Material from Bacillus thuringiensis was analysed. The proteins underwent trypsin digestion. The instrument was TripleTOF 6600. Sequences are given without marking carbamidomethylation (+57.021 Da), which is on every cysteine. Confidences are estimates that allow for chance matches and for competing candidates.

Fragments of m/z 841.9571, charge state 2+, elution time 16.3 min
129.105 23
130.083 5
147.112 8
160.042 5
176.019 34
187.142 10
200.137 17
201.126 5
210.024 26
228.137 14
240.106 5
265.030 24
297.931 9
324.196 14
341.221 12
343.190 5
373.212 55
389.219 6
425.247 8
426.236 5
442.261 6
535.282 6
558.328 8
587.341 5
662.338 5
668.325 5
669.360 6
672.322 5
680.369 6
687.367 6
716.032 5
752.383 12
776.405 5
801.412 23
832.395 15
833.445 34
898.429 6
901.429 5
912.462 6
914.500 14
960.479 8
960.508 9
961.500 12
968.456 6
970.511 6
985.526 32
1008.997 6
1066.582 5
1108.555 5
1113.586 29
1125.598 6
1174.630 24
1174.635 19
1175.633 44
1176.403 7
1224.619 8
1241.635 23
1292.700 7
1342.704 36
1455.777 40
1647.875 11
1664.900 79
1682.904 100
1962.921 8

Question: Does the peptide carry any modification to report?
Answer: None to report.

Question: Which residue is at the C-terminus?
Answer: Lysine [K].

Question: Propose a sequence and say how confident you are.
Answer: QVLTQQALNEGKPEK
Conf.: 0.99
Not ruled out: n/a

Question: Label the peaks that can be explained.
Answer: y1 147.11 | a2 200.14 | b2 228.14 | b3-NH3 324.20 | b3 341.22 | y3 373.21 | b4-NH3 425.25 | b4 442.26 | y5 558.33 | y6-H2O 669.36 | b6-H2O 680.37 | y6 687.37 | b7-NH3 752.38 | y7 801.41 | prec-NH3++ 833.45 | y8 914.50 | y9 985.53 | b10-NH3 1108.56 | y10 1113.59 | b10 1125.60 | y11-NH3 1224.62 | y11 1241.64 | b12-H2O 1292.70 | y12 1342.70 | y13 1455.78 | prec 1682.90

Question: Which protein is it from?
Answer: Elongation factor Ts (tsf, Q6HEY9), residues 207 to 221.